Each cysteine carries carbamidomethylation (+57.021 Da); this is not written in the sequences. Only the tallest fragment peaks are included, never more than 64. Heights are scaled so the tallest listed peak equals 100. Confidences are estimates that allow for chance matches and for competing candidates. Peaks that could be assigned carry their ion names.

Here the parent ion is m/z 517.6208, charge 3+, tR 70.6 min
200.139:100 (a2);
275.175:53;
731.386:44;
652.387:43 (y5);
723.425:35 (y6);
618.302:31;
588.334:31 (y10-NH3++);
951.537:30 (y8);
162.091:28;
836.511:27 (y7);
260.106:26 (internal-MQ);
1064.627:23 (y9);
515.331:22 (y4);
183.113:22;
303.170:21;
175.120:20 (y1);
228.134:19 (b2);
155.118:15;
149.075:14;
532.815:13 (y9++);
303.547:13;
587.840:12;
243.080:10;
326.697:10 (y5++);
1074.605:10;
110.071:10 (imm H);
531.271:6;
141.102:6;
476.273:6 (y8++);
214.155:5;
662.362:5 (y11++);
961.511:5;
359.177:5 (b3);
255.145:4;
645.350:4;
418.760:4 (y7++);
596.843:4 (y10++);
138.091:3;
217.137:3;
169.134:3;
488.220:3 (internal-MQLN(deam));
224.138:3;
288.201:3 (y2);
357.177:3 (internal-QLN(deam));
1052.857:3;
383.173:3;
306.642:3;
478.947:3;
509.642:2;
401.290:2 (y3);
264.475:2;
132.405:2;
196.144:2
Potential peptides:
1) NLMQLN(deam)LAHNILR, almost certain
Modified residues: deamidation on N6; Monoisotopic mass: 1549.8399 Da; Backbone bonds with an ion: 11 of 12; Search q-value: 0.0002; Protein match: Prolargin (PRELP, P51888); Residues: 222-234

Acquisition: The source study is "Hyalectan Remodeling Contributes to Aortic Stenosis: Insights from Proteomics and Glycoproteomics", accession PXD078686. In terms of species, the sample is from Homo sapiens. The sample: material: aortic valve leaflet; extract: 4 M guanidine hydrochloride extract (core matrisome), deglycosylated. Proteolytic enzyme: trypsin. These are HCD spectra acquired on Q Exactive HF.